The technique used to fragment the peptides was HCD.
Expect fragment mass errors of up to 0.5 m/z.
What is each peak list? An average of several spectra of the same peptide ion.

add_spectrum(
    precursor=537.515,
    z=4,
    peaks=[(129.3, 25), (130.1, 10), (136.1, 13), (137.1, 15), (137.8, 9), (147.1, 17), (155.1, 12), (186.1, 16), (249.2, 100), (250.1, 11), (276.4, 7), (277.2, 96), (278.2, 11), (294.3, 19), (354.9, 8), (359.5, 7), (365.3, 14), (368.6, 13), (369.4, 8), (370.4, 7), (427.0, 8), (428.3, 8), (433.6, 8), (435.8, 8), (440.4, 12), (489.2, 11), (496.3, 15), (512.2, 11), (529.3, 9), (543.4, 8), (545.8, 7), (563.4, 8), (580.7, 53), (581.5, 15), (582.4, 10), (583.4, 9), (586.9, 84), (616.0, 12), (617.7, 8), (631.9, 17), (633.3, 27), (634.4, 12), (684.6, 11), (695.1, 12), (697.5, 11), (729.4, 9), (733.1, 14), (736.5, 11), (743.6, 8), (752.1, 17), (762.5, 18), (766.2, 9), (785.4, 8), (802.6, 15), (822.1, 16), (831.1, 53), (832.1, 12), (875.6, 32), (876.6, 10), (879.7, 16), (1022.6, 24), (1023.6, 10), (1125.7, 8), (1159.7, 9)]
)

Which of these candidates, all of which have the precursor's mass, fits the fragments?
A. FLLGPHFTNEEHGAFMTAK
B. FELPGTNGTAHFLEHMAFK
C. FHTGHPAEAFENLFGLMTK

Choose B, FELPGTNGTAHFLEHMAFK. Compare the matched b and y ions: 3 for A, 21 for B and 4 for C.

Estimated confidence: 0.99
Ion assignments: y1 at 147.1 | a2 at 249.2 | b2 at 277.2 | y2 at 294.3 | y3 at 365.3 | y4 at 496.3 | b11²⁺ at 563.4 | y9²⁺ at 580.7 | y16³⁺ at 586.9 | y10²⁺ at 616.0 | y5 at 633.3 | y5 M+1 at 634.4 | b13-H2O²⁺ at 684.6 | y12²⁺ at 695.1 | y13²⁺ at 752.1 | y6 at 762.5 | y14²⁺ at 802.6 | y15-H2O²⁺ at 822.1 | y15²⁺ at 831.1 | y7 at 875.6 | y7 M+1 at 876.6 | y16²⁺ at 879.7 | y8 at 1022.6 | y8 M+1 at 1023.6 | b11 at 1125.7 | y9 at 1159.7